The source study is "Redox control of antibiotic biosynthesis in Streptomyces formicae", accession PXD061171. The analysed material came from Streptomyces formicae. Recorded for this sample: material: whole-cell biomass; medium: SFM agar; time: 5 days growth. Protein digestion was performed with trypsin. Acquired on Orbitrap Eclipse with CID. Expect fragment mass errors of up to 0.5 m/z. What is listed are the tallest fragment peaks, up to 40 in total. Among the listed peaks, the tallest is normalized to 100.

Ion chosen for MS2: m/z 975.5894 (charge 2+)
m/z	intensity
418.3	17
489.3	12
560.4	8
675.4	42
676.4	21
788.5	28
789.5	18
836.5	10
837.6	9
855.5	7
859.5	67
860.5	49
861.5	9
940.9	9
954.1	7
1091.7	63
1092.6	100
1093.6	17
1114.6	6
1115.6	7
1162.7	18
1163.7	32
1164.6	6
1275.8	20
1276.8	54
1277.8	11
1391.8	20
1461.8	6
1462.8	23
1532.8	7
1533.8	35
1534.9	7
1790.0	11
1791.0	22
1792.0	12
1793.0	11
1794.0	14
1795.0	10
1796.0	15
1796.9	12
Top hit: (tmtpro)-LAADLAPGTPVALALPR - probable
Molecular formula: C83[13C]7H153N21[15N]2O24
Calculated mass: 1949.1634 Da
Precursor error: +0.4 ppm
Share of listed intensity explained: 40%
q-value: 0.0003
Protein: Siderophore biosynthesis non-ribosomal peptide synthetase modules (KY5_3423, A0A291Q9R1)
Position in protein: 506-522
Protein's organism: Streptomyces formicae
Observed mass: 1949.164 Da
Residues whose order the peaks leave open: P7-T9, P10-R17
Ion assignments:
y8 836.5
y11 1091.7
y12 1162.7
y13 1275.8
y15 1461.8
y16 1532.8
b1 418.3
b2 489.3
b3 560.4
b4 675.4
b5 788.5
b6 859.5
b9 1114.6
b4 iso1 676.4
b5 iso1 789.5